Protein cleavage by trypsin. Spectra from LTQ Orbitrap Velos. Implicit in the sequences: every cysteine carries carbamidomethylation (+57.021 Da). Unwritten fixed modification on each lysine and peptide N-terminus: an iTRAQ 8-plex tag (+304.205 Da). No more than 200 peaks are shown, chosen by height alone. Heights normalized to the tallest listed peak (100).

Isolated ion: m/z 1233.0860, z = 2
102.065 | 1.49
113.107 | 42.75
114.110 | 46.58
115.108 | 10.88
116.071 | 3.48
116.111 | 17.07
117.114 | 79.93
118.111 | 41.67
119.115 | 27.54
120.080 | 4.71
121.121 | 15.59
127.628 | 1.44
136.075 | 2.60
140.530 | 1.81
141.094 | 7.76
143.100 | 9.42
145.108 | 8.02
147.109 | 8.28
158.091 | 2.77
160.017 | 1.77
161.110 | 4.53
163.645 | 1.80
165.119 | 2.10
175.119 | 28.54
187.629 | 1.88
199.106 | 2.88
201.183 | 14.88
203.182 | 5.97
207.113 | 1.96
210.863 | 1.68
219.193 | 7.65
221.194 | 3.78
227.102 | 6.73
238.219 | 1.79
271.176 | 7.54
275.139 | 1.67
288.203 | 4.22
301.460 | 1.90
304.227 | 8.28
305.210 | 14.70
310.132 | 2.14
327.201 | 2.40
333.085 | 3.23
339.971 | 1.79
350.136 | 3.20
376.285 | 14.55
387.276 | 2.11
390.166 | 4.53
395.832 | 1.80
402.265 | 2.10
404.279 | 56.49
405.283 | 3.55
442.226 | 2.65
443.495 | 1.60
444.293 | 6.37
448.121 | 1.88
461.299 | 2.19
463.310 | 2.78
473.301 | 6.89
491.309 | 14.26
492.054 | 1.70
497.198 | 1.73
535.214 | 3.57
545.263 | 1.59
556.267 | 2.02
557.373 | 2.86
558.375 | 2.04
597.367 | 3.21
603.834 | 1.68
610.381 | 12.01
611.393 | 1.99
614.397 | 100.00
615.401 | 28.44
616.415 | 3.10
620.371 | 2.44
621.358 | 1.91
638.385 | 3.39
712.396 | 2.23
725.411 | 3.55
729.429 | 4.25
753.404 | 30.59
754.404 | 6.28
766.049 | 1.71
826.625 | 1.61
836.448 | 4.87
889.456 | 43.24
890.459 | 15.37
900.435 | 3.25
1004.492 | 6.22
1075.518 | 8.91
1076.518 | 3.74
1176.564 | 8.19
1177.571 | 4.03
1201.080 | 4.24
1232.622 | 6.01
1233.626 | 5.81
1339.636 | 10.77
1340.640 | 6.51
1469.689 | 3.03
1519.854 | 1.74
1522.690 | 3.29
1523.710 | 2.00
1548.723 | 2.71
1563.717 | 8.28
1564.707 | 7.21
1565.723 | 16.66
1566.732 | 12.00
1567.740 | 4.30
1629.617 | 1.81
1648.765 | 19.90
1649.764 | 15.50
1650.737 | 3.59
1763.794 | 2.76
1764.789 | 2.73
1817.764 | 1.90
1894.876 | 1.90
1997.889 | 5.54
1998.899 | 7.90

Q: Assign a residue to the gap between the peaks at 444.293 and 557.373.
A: The gap comes to 113.080. The residue that fits is leucine or isoleucine (L/I), residue mass 113.084.

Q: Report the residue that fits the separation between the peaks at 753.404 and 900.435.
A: Measured gap 147.031 versus residue mass 147.035: a match to methionine (M) with oxidation.

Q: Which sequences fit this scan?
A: VSFDM[+15.9949]PEYTADCDGLGVLR
Est. probability: 0.99
Other contenders: nothing close

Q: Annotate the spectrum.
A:
113.107  reporter
114.110  reporter
115.108  reporter
116.111  reporter
117.114  reporter
118.111  reporter
119.115  reporter
121.121  reporter
136.075  imm(Y)
158.091  y1-NH3
175.119  y1
199.106  internal PE-CO
227.102  internal PE
271.176  y2-NH3
288.203  y2
305.210  tag ion
327.201  internal GLGV
333.085  internal CDG
350.136  internal SFD
376.285  a1
387.276  y3
390.166  internal PEY
404.279  b1
405.283  b1 iso1
444.293  y4
463.310  a2
473.301  b2-H2O
491.309  b2
557.373  y5
558.375  y5 iso1
597.367  y6-NH3
610.381  a3
614.397  y6
615.401  y6 iso1
620.371  b3-H2O
638.385  b3
712.396  y7-NH3
725.411  a4
729.429  y7
753.404  b4
754.404  b4 iso1
836.448  b5-CH4SO
889.456  y8
890.459  y8 iso1
900.435  b5
1004.492  y9
1075.518  y10
1076.518  y10 iso1
1176.564  y11
1177.571  y11 iso1
1201.080  parent-CH4SO++
1339.636  y12
1340.640  y12 iso1
1548.723  y14-NH3
1565.723  y14
1566.732  y14 iso1
1567.740  y14 iso2
1648.765  y15-CH4SO
1649.764  y15-CH4SO iso1
1763.794  y16-CH4SO
1764.789  y16-CH4SO iso1
1997.889  y18-CH4SO
1998.899  y18-CH4SO iso1

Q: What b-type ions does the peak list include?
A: b1, b2, b3, b4 and b5.

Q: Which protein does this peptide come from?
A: GDP-mannose 4,6-dehydratase (PTTT1_LOCUS26943, A0A8J9T515), residues 66 to 84.

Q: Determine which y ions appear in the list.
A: y1, y2, y3, y4, y5, y6, y7, y8, y9, y10, y11, y12 and y14.

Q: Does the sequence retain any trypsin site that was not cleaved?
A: Zero missed sites.